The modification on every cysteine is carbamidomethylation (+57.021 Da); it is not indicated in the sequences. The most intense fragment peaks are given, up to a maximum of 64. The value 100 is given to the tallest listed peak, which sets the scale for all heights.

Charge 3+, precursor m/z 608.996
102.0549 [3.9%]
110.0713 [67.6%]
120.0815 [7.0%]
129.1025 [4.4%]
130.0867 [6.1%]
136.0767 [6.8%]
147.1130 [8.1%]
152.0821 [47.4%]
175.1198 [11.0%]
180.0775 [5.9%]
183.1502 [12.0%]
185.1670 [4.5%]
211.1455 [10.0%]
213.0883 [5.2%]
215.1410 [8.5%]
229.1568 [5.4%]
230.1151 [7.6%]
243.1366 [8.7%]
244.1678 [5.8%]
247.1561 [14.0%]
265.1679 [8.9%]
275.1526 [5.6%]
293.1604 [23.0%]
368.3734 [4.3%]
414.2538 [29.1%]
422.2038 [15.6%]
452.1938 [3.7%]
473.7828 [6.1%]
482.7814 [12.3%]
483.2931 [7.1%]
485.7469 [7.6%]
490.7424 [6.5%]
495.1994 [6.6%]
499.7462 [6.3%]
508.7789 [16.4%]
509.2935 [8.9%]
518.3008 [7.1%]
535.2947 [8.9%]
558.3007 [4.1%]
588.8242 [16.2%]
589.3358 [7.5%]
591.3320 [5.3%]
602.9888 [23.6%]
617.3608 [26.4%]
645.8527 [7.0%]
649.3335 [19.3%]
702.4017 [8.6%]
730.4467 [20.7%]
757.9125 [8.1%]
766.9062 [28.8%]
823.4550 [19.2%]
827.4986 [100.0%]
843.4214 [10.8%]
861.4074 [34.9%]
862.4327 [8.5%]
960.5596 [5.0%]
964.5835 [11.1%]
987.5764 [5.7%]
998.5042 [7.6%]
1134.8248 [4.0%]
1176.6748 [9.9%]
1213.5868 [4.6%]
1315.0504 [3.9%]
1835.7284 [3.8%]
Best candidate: [Acetyl]-HLEINPDHPIVETLR
Probability correct: 0.99
Molecular formula: C81H129N23O25
Monoisotopic mass: 1823.9530 Da
Cleavages seen: 11 of 14
Protein: Heat shock protein HSP 90-beta (HSP90AB1, P08238)
Order not fixed by the main ion series: P6-D7, E12-L14
Fragment ions:
  102.0549 immonium E
  110.0713 immonium H
  152.0821 a1
  175.1198 y1
  180.0775 b1
  183.1502 internal-PI-CO
  211.1455 internal-PI
  213.0883 internal-PD
  215.1410 internal-TL
  243.1366 internal-LE
  265.1679 a2
  275.1526 b2-H2O
  293.1604 b2
  414.2538 y7 2+
  422.2038 b3
  473.7828 y8-H2O 2+
  482.7814 y8 2+
  490.7424 b8-H2O 2+
  499.7462 b8 2+
  518.3008 y4
  535.2947 b4
  588.8242 y10 2+
  602.9888 parent-H2O 3+
  617.3608 y5
  645.8527 y11 2+
  649.3335 b5
  730.4467 y6
  757.9125 y13-H2O 2+
  766.9062 y13 2+
  823.4550 y14 2+
  827.4986 y7
  861.4074 b7

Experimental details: Source species: Homo sapiens. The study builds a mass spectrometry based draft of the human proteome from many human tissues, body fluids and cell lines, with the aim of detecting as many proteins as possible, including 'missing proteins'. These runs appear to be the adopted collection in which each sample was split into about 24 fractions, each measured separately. The enzyme used for digestion was trypsin. Which fragmentation method? HCD.